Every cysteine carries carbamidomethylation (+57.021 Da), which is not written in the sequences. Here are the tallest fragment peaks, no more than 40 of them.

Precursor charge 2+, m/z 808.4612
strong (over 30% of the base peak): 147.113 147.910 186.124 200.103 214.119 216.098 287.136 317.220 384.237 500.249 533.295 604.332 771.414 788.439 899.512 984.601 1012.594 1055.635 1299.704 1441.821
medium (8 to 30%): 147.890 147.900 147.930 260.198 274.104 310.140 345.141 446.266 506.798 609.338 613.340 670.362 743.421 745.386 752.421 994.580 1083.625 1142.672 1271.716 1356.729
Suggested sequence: INRTQGTKIASEGLK
Confidence in the match: firm, 99%
PTMs: none; Theoretical neutral mass: 1614.9053 Da; Bonds covered: 11 of 14; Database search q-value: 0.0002; Taxon: Caenorhabditis elegans; Peptide ends: one end was not made by the enzyme; Residues whose order the peaks leave open: I1-R3, T4-Q5
Ions assigned: 147.113 [y1] | 260.198 [y2] | 274.104 [internal SEG] | 287.136 [internal TQG] | 317.220 [y3] | 345.141 [internal ASEG] | 384.237 [b3] | 446.266 [y4] | 506.798 [b9^2] | 533.295 [y5] | 604.332 [y6] | 613.340 [b5] | 670.362 [b6] | 743.421 [a7] | 771.414 [b7] | 899.512 [b8] | 984.601 [a9] | 994.580 [b9-H2O] | 1012.594 [b9] | 1055.635 [a10] | 1083.625 [b10] | 1271.716 [a12] | 1299.704 [b12] | 1356.729 [b13]

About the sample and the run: The origin of the sample is Caenorhabditis elegans. Conditions of this sample: strain: syp-4::ha(ie29); gfp::cosa-1(meIs8); genotype: HA-tagged SYP-4, GFP-tagged COSA-1; material: meiotic nuclei from germline; time: young adult (48 hours after L1); medium: peptone-enriched nematode growth medium with E. coli OP50; treatment: bait: anti-HA antibody (SYP-4::HA); extract: anti-HA immunoprecipitation, in-gel digestion. Enzyme used for proteolysis: chymotrypsin.